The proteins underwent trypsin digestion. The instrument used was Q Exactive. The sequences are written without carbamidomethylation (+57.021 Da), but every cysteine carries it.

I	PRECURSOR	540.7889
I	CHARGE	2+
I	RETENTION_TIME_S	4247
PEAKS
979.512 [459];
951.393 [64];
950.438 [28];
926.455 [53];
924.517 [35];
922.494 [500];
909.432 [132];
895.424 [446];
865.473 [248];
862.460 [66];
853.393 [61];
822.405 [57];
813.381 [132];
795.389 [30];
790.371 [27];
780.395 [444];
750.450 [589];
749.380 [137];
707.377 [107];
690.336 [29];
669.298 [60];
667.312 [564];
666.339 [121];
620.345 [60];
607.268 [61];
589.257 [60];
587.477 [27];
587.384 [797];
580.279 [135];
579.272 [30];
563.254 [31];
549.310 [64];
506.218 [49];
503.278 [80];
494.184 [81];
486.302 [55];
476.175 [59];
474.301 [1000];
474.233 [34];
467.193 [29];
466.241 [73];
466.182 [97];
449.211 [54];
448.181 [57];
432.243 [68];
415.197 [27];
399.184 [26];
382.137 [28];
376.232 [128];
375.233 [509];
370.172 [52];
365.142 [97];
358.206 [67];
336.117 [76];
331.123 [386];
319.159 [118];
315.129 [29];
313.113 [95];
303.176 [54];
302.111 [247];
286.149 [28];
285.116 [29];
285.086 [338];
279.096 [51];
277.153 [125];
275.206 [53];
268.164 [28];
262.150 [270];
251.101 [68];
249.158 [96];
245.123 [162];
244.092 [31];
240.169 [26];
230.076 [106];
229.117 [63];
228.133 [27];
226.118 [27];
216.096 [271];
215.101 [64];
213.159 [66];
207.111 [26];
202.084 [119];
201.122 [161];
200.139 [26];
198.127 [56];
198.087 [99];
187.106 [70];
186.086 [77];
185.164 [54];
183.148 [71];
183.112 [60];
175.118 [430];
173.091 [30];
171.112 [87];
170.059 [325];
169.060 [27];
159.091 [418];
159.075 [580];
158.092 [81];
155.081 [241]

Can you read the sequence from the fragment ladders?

A precursor at m/z 540.7889 with charge 2+ means a neutral mass of 1079.563 Da.

Start at 19.018 (water plus a proton) and follow the y series from the C-terminus:
y1 175.118: +156.100 = R
y2 262.150: +87.032 = S
y3 375.233: +113.083 = L/I
y4 474.301: +99.068 = V
y5 587.384: +113.083 = L/I
y6 750.450: +163.066 = Y
y7 865.473: +115.023 = D
y8 922.494: +57.021 = G
y9 979.512: +57.018 = G
Remainder from the last y ion to MH+: 101.06 = T

b series, N-terminal end first, starting from the mass of a proton (1.007):
b2 159.075: +158.068 = a gap consistent with A + S, or G + T
b3 216.096: +57.021 = G
b4 331.123: +115.027 = D
b5 494.184: +163.061 = Y
b6 607.268: +113.084 = L/I

Assigned peptide TGGDYLVISR, theoretical mass 1079.561 Da. The masses do not tell L from I, so that choice is not read from the ladders.

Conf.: 99%
Identified fragments:
  158.09 y1-NH3
  159.08 b2
  175.12 y1
  183.11 internal IS-H2O
  185.16 internal LV-CO
  198.09 b3-H2O
  201.12 internal IS
  213.16 internal LV
  216.10 b3
  230.08 internal GGD
  245.12 y2-NH3
  249.16 internal YL-CO
  251.10 internal DY-CO
  262.15 y2
  277.15 internal YL
  279.10 internal DY
  313.11 b4-H2O
  331.12 b4
  336.12 internal GDY
  358.21 y3-NH3
  375.23 y3
  474.30 y4
  476.18 b5-H2O
  494.18 b5
  579.27 a6
  587.38 y5
  589.26 b6-H2O
  607.27 b6
  750.45 y6
  865.47 y7
  922.49 y8
  979.51 y9